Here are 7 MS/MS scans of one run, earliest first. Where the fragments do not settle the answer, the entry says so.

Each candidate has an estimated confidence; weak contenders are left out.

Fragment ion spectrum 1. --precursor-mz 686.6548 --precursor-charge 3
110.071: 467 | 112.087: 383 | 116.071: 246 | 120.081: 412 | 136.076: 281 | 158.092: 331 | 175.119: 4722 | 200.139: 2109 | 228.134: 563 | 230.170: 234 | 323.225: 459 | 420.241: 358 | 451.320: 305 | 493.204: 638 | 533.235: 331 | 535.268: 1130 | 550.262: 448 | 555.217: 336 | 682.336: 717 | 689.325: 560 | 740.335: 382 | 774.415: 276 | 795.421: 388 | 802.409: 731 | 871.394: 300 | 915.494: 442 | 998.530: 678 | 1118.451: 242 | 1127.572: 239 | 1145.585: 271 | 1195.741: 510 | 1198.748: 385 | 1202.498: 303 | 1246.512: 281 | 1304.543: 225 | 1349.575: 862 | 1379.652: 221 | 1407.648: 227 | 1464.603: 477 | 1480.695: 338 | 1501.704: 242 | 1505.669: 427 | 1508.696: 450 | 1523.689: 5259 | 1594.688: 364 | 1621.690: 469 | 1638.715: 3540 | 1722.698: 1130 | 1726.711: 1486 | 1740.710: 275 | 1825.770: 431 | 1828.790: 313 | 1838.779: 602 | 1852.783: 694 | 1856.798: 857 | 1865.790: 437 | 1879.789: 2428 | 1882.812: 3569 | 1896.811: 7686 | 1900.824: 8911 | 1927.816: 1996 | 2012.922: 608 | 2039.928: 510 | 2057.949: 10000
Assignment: no reliable match

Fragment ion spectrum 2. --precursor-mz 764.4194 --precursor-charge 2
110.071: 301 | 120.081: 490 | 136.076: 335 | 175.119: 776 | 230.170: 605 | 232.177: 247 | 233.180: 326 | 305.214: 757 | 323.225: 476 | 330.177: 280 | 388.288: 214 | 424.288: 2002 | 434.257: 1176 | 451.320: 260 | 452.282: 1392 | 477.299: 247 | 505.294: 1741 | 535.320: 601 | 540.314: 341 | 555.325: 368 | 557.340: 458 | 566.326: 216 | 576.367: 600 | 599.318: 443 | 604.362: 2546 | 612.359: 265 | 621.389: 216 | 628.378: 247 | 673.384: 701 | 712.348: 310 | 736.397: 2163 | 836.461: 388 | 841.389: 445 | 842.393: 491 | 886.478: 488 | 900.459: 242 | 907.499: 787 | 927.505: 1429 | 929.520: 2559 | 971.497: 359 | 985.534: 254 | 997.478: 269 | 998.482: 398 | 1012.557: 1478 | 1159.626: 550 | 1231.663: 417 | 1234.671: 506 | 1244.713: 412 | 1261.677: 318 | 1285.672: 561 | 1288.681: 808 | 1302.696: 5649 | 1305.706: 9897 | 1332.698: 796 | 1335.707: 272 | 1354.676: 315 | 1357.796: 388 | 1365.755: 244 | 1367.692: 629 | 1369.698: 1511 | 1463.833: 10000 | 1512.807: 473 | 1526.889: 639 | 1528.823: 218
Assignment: [TMTpro]-FM[Oxidation]PGFAPLTAR (prob. 75%)
Peak assignments: 175.119 y1, 557.340 y5, 628.378 y6, 929.520 y9, 452.282 b1, 599.318 b2, 900.459 b5, 971.497 b6, 330.177 y3-NH3, 540.314 y5-NH3, 1012.557 y10-CH4SO, 535.320 b2-CH4SO, 836.461 b5-CH4SO, 907.499 b6-CH4SO, 1335.707 b10-H2O, 424.288 a1, 120.081 Imm-F, 305.214 whole tag

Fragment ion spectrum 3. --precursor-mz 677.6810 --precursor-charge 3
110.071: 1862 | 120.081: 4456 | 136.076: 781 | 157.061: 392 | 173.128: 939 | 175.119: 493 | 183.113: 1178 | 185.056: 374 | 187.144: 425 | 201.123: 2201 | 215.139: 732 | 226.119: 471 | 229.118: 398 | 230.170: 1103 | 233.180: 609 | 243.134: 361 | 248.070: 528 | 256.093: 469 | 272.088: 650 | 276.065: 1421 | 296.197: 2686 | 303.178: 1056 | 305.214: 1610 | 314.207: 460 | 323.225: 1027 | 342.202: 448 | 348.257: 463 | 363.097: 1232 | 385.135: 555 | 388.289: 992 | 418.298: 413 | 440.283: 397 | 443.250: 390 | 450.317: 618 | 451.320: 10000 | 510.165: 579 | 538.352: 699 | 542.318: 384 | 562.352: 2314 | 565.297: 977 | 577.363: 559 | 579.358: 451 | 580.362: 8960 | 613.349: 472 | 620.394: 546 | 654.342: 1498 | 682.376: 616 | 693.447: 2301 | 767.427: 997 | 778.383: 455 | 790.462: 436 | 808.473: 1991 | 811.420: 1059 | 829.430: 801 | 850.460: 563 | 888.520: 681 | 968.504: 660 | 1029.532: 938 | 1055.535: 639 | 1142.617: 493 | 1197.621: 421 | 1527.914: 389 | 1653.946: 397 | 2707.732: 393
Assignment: VTLLDGTEFSC[Carbamidomethyl]DLEK[TMTpro] (prob. 99%)
Precursor mass error: +0.4 ppm; Share of listed intensity explained: 68%; Bond coverage: 10 of 14
Peak assignments: 451.320 y1, 580.362 y2, 693.447 y3, 808.473 y4, 968.504 y5, 1055.535 y6, 201.123 b2, 314.207 b3, 542.318 b5, 829.430 b8, 562.352 y2-H2O, 790.462 y4-H2O, 183.113 b2-H2O, 296.197 b3-H2O, 682.376 b7-H2O, 811.420 b8-H2O, 173.128 a2, 187.144 int. TL-CO, 215.139 int. TL, 229.118 int. LD, 243.134 int. LE, 248.070 int. SC[Carbamidomethyl], 276.065 int. C[Carbamidomethyl]D, 342.202 int. LLD, 363.097 int. SC[Carbamidomethyl]D, 443.250 int. TLLD, 510.165 int. FSC[Carbamidomethyl]D, 120.081 Imm-F, 305.214 whole tag

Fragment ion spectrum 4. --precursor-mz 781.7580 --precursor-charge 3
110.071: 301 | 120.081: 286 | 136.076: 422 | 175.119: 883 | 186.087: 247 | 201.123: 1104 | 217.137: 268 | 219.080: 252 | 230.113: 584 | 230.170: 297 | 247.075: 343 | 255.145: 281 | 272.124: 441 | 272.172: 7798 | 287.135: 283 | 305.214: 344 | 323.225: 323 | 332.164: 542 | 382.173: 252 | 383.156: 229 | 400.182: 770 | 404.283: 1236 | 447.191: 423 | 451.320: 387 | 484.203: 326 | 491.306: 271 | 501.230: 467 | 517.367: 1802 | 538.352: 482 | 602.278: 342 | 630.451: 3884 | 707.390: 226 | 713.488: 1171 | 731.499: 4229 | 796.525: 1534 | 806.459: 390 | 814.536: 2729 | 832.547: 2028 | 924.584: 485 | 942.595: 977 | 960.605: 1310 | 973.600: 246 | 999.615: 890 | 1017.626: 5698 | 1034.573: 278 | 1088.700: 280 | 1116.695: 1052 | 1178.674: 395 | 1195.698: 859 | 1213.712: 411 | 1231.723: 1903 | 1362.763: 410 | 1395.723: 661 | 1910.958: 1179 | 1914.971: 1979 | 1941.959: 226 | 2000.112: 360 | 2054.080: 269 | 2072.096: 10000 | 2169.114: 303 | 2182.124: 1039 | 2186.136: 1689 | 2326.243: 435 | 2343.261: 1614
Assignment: no reliable match

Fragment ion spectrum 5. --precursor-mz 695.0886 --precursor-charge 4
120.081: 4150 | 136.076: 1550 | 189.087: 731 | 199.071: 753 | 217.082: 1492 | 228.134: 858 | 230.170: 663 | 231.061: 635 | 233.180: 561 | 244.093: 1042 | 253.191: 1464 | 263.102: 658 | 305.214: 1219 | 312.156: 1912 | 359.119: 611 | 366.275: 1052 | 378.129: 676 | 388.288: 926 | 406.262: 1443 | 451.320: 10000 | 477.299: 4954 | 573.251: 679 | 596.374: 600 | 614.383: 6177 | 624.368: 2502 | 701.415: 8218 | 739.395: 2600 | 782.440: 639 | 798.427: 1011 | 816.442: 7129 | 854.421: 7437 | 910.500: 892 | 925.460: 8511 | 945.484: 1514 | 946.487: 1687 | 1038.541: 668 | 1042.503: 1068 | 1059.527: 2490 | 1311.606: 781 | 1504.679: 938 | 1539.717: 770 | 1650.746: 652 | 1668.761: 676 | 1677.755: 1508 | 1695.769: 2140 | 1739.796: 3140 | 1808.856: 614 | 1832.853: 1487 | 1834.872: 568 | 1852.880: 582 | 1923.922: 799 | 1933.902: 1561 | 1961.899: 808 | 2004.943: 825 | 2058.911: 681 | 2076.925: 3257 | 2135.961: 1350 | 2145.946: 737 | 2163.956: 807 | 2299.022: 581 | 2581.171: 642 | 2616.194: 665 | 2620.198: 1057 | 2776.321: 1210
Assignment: [TMTpro]-TAFDDAIAELDTLNEDSYK[TMTpro], carrying a calcium ion in place of two protons (+37.947 Da) at an undetermined site (prob. 90%)
Peak assignments: 451.320 y1, 614.383 y2, 701.415 y3, 816.442 y4, 945.484 y5, 1059.527 y6, 1539.717 y10, 1668.761 y11, 1739.796 y12, 1852.880 y13, 1923.922 y14, 406.262 b1, 477.299 b2, 624.368 b3, 739.395 b4, 854.421 b5, 925.460 b6, 1038.541 b7, 1504.679 b11, 1832.853 b14, 1961.899 b15, 2076.925 b16, 2163.956 b17, 798.427 y4-H2O, 1042.503 y6-NH3, 1650.746 y11-H2O, 1834.872 y13-H2O, 2135.961 y16-H2O, 2058.911 b16-H2O, 2145.946 b17-H2O, 596.374 a3, 1933.902 a15, 228.134 int. LN, 231.061 int. DD, 244.093 int. NE, 263.102 int. FD, 359.119 int. NED, 378.129 int. FDD, 120.081 Imm-F, 136.076 Imm-Y, 305.214 whole tag, 946.487 y5 iso1

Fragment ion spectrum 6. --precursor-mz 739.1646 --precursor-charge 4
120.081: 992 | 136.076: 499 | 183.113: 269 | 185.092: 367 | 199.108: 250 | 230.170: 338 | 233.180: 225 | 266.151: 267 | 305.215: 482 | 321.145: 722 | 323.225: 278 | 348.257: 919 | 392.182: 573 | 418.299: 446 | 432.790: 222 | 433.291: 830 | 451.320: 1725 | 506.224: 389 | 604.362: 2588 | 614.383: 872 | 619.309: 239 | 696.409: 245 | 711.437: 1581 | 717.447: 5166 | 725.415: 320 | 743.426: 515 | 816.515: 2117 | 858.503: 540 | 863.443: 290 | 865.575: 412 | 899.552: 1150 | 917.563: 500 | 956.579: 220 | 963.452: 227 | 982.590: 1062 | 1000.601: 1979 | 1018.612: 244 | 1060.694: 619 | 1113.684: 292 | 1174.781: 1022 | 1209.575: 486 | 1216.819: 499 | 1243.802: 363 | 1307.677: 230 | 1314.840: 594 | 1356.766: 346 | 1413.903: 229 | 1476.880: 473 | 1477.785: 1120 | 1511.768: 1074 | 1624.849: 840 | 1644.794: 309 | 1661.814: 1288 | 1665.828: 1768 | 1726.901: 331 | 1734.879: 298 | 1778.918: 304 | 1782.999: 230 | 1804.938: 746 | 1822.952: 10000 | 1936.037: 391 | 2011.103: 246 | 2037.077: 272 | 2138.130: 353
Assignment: [TMTpro]-LGEIVTTIPTIGFNVETVEYK[TMTpro] with a sodium ion in place of a proton (+21.982 Da) (unlocalised) (prob. 90%)
Peak assignments: 451.320 y1, 614.383 y2, 743.426 y3, 1307.677 y8, 1511.768 y10, 1624.849 y11, 1822.952 y13, 1936.037 y14, 2037.077 y15, 2138.130 y16, 418.299 b1, 604.362 b3, 717.447 b4, 816.515 b5, 917.563 b6, 1018.612 b7, 2011.103 b16, 725.415 y3-H2O, 1804.938 y13-H2O, 899.552 b6-H2O, 1000.601 b7-H2O, 1113.684 b8-H2O, 199.108 int. PT, 392.182 int. VEY, 120.081 Imm-F, 136.076 Imm-Y, 305.215 whole tag

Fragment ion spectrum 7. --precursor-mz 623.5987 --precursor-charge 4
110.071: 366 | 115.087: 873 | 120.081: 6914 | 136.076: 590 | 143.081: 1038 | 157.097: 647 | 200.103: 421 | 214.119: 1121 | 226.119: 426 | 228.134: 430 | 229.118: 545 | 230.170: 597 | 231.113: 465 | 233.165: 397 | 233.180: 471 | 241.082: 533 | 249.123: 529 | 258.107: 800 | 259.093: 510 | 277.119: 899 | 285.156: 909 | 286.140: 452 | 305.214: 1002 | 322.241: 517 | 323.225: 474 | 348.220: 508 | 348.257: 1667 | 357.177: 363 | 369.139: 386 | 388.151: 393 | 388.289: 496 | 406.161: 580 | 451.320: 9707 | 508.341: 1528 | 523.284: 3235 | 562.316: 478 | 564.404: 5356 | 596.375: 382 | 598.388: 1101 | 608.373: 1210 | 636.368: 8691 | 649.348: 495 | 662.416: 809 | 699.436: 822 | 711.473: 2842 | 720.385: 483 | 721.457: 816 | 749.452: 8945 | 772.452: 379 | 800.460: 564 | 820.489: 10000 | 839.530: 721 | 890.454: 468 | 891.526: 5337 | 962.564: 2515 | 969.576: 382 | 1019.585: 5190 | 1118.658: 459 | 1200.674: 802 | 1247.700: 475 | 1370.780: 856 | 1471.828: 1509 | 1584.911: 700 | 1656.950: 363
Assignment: [TMTpro]-W[Dioxidation]LLAAAGVEFEEQFLK[TMTpro] (prob. 90%)
Precursor mass error: +0.1 ppm; Share of listed intensity explained: 80%; Bond coverage: 13 of 15
Peak assignments: 451.320 y1, 564.404 y2, 711.473 y3, 839.530 y4, 523.284 b1, 636.368 b2, 749.452 b3, 820.489 b4, 891.526 b5, 962.564 b6, 1019.585 b7, 1118.658 b8, 1247.700 b9, 608.373 a2, 721.457 a3, 115.087 int. AA-CO, 143.081 int. AA, 157.097 int. GV, 200.103 int. AAG, 214.119 int. AAA, 228.134 int. AGV, 229.118 int. VE, 241.082 int. EE-H2O, 249.123 int. EF-CO, 258.107 int. EQ, 259.093 int. EE, 277.119 int. EF, 286.140 int. GVE, 357.177 int. AGVE, 388.151 int. EFE-H2O, 406.161 int. EFE, 120.081 Imm-F, 305.214 whole tag

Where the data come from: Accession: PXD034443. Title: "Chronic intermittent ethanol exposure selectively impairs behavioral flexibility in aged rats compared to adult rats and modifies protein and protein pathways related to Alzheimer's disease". Biological source: Rattus norvegicus. The peptides result from digestion with trypsin. Which instrument? Q Exactive HF.